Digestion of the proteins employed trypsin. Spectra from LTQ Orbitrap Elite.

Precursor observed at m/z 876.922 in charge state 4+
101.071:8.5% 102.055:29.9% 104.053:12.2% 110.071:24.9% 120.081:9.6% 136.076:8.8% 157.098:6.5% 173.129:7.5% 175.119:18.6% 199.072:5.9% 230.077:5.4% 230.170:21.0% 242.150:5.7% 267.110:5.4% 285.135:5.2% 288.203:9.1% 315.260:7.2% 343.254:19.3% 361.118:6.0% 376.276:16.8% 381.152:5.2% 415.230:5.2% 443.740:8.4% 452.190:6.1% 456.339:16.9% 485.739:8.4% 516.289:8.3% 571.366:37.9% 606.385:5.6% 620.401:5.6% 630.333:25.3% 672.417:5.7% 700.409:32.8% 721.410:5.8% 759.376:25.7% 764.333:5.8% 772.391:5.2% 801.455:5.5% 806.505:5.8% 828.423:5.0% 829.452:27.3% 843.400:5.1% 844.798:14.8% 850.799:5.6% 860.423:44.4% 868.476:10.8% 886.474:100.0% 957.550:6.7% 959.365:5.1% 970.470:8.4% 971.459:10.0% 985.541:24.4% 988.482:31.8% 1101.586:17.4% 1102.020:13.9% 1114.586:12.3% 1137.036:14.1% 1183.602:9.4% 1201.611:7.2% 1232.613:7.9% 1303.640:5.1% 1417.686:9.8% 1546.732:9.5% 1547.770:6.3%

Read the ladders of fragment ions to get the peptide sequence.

Since the precursor at m/z 876.922 has charge 4+, its neutral mass is 3503.659 Da.

y series, read from the C-terminus, starting from water plus a proton (19.018):
y1 175.119: +156.101 = R
y2 288.203: +113.084 = L/I
y4 516.289: +228.086 = possibly M + P, or N + N (order not shown)
y5 630.333: +114.044 = N
y6 759.376: +129.043 = E
y7 860.423: +101.047 = T
y8 988.482: +128.059 = Q
y10 1232.613: +244.131 = possibly F + P, or L/I + M (order not shown)
y11 1303.640: +71.027 = A
y12 1417.686: +114.046 = N
y13 1546.732: +129.046 = E
Final y -> MH+: 1957.93 = a gap that this step does not resolve

b series read N-terminus first; origin at a proton (1.007):
b1 343.254: +342.247 = L/I with the terminal +229.16
b2 456.339: +113.085 = L/I
b3 571.366: +115.027 = D
b4 700.409: +129.043 = E
b5 829.452: +129.043 = E
b6 886.474: +57.022 = G
b7 985.541: +99.067 = V
b8 1114.586: +129.045 = E
b9 1201.611: +87.025 = S

From b 1201.611, y 1546.732 and the neutral mass: 757.33 = a gap that this step does not resolve

The steps fix (tmt)-LLDEEGVES(757.33 Da)ENA(244.131 Da)QTEN(228.086 Da)LR, where a mass stands for residues that they leave open. I and L are not distinguished.

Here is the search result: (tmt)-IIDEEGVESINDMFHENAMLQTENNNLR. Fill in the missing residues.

757.33 = INDMFH (calculated 757.322)
244.131 = ML (calculated 244.125)
228.086 = NN (calculated 228.086)
Peptide mass: 3503.650 Da (calculated).

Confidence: 99%
Peak identities: 175.119 = y1; 288.203 = y2; 516.289 = y4; 630.333 = y5; 759.376 = y6; 860.423 = y7; 988.482 = y8; 1232.613 = y10; 1303.640 = y11; 1417.686 = y12; 1546.732 = y13; 343.254 = b1; 456.339 = b2; 571.366 = b3; 700.409 = b4; 829.452 = b5; 886.474 = b6; 985.541 = b7; 1114.586 = b8; 1201.611 = b9; 1137.036 = b18 2+; 843.400 = y7-NH3; 970.470 = y8-H2O; 971.459 = y8-NH3; 485.739 = y8-H2O 2+; 1183.602 = b9-H2O; 315.260 = a1; 672.417 = a4; 801.455 = a5; 957.550 = a7; 157.098 = internal GV; 230.077 = internal ND; 242.150 = internal LQ; 267.110 = internal HE; 285.135 = internal FH; 361.118 = internal NDM; 381.152 = internal HEN; 452.190 = internal HENA; 101.071 = immonium Q; 102.055 = immonium E; 104.053 = immonium M; 110.071 = immonium H; 120.081 = immonium F; 230.170 = tag ion